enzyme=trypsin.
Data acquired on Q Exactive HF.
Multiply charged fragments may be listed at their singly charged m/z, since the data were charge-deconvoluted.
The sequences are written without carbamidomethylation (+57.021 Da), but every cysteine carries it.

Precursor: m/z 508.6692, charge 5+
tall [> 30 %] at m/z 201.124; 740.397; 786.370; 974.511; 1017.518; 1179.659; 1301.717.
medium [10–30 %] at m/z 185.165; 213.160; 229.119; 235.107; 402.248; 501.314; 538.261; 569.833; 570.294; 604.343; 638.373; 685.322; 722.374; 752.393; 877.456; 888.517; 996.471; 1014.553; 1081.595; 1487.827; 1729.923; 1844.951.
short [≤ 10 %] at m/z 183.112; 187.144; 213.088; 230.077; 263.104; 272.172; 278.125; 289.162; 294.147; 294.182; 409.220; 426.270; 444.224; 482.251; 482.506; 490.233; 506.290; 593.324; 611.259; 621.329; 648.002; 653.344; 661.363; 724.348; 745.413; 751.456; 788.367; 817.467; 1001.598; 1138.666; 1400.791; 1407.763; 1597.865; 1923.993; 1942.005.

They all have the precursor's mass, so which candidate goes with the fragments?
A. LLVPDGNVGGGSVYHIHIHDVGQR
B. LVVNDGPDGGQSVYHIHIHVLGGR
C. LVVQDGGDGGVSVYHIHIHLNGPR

Selected: B, LVVNDGPDGGQSVYHIHIHVLGGR.

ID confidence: almost certain, 99%
Fragment matches: y3 +GGR = 289.162; y4 +L = 402.248; y5 +V = 501.314; y6 +H = 638.373; y7 +I = 751.456; y8 +H = 888.517; y9 +I = 1001.598; y10 +H = 1138.666; y10++ = 569.833; y11 +Y = 1301.717; y12 +V = 1400.791; y13 +S = 1487.827; y16 +GGQ = 1729.923; y17 +D = 1844.951; y18 +P = 1942.005; y18+++ = 648.002; b2 +LV = 213.160; b4 +VN = 426.270; y14-H2O = 1597.865; y18-H2O = 1923.993; a2 = 185.165; DGG internal = 230.077